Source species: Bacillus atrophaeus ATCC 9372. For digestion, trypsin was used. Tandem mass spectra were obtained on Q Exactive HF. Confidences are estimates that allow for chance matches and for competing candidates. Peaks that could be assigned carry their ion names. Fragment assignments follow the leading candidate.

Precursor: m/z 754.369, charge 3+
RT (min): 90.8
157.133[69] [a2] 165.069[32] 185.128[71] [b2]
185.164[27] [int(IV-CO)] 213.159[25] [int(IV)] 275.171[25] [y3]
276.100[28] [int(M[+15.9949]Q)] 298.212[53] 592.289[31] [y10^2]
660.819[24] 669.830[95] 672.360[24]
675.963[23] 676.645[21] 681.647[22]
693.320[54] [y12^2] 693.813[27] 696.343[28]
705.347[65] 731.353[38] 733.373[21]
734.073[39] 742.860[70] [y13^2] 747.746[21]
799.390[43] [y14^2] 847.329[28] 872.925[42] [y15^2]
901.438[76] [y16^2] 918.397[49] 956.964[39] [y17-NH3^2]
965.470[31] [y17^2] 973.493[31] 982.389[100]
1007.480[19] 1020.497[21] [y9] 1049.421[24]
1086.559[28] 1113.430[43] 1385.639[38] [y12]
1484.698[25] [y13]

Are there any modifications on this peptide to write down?
Yes, it bears oxidation on M3.

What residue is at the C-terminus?
K = lysine.

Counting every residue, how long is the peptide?
20 residues in total.

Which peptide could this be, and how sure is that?
ALM[+15.9949]QGFIVSDYSERFPEGAK, very strong, 99%

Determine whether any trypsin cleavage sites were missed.
The chain stayed uncut after R14, which makes 1.

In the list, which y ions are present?
y3, y9, y10, y12, y13, y14, y15, y16 and y17.

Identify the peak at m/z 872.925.
The annotation at m/z 872.925 is y15^2, which stands for the last 15 residues (FIVSDYSERFPEGAK), charge 2+.

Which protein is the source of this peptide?
Oxidoreductase (BATR1942_01325, A0ABM5LU34), residues 273 to 292.